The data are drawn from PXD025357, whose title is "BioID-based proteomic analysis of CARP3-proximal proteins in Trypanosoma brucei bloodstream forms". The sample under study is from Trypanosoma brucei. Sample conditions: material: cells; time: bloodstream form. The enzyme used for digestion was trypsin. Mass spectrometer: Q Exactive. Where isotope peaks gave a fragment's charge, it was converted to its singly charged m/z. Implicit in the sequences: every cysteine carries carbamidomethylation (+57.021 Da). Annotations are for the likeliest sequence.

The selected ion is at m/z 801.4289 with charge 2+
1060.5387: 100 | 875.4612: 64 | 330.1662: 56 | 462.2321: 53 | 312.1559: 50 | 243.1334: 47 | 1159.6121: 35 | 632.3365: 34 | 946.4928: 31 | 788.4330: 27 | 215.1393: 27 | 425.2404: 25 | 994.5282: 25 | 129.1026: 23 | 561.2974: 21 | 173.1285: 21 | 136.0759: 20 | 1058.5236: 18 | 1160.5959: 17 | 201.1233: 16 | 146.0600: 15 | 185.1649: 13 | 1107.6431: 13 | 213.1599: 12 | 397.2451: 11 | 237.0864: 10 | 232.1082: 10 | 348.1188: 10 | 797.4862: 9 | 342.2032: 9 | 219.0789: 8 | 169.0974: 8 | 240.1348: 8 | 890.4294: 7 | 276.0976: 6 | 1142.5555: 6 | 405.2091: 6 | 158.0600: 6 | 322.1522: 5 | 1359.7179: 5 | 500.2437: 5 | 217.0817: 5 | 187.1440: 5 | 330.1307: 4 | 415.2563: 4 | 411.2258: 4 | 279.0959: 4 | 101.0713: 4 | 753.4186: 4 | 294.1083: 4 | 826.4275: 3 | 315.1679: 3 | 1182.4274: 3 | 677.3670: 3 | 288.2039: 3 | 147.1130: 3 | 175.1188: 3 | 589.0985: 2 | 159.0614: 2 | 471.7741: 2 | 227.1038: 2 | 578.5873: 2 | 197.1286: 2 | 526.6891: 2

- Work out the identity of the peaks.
  y(12)+	1060.5387
y(10)+	875.4612
b(3)+	330.1662
y(5)+	462.2321
b(3)-H2O+	312.1559
b(2)+	243.1334
y(13)+	1159.6121
y(7)+	632.3365
y(11)+	946.4928
y(9)+	788.4330
a(2)+	215.1393
b(4)-H2O+	425.2404
y(1)-H2O+	129.1026
y(6)+	561.2974
internal SI-CO	173.1285
internal SI	201.1233
internal IV-CO	185.1649
internal IV	213.1599
y(4)+	405.2091
y(15)+	1359.7179
internal ES	217.0817
internal ASGV	315.1679
y(1)+	147.1130

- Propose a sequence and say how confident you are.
  LESIVNASGVAVGSGNK (almost certain, 99%)

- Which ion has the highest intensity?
  The peak at m/z 1060.5387 is y(12)+: the last 12 residues (NASGVAVGSGNK), charge 1+.

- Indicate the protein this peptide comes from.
  Signal recognition particle receptor subunit beta (28H13.395, Q586V9), residues 195 to 211.

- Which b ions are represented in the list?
  b2 and b3.

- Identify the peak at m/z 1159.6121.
  mz=1159.6121; ion=y(13)+; description=the last 13 residues (VNASGVAVGSGNK), charge 1+